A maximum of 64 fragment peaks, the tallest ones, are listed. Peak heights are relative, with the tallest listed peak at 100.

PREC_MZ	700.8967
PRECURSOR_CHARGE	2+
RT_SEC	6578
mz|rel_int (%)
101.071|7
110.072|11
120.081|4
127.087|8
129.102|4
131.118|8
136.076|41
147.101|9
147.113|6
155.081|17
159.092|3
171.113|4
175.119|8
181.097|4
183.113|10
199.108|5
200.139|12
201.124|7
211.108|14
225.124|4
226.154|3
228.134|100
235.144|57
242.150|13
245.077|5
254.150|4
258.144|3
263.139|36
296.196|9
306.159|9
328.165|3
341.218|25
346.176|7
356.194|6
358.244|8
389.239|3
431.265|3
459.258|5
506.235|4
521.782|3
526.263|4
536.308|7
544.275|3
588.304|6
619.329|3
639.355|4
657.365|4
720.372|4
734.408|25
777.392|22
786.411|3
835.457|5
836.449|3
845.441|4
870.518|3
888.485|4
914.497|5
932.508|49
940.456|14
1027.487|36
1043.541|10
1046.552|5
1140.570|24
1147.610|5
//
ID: LNLQPTPTFLEK (confidence 0.99)
Modifications: none
Chemical formula: C65H105N15O19
Matched intensity: 42%
Source protein: Dynein axonemal heavy chain 7 (CHLRE_05g244250v5, A0A2K3DSC5)
Protein positions: 1860-1871
Organism: Chlamydomonas reinhardtii
Stretches of unproven order: L1-N2, P7-T8, L10-E11
Annotation: 101.071 is Q immonium, 120.081 is F immonium, 129.102 is y1-H2O, 147.113 is y1, 200.139 is a2, 211.108 is b2-NH3, 228.134 is b2, 258.144 is y2-H2O, 328.165 is internal PTF-H2O, 341.218 is b3, 346.176 is internal PTF, 356.194 is internal NLQ, 389.239 is y3, 459.258 is internal PTFL, 521.782 is y9-H2O++, 536.308 is y4, 544.275 is internal PTPTF, 588.304 is internal PTFLE, 657.365 is internal PTPTFL, 734.408 is y6, 835.457 is y7, 914.497 is y8-H2O, 932.508 is y8, 1043.541 is y9-NH3
Looks chimeric with: YVISYGTLAEMR (2+), giving 175.119 is y1, 263.139 is b2, 306.159 is y2, 506.235 is y4, 720.372 is y6, 777.392 is y7, 940.456 is y8, 1027.487 is y9, 1140.570 is y10

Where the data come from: The specimen is from Chlamydomonas reinhardtii. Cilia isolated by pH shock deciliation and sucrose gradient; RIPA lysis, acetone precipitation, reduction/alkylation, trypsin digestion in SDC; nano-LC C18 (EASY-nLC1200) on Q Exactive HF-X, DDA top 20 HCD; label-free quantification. Sample conditions: strain: 21gr (CC-1690, mt+); genotype: wild type; material: cilia. Digestion enzyme: trypsin. Peptide fragmentation: HCD.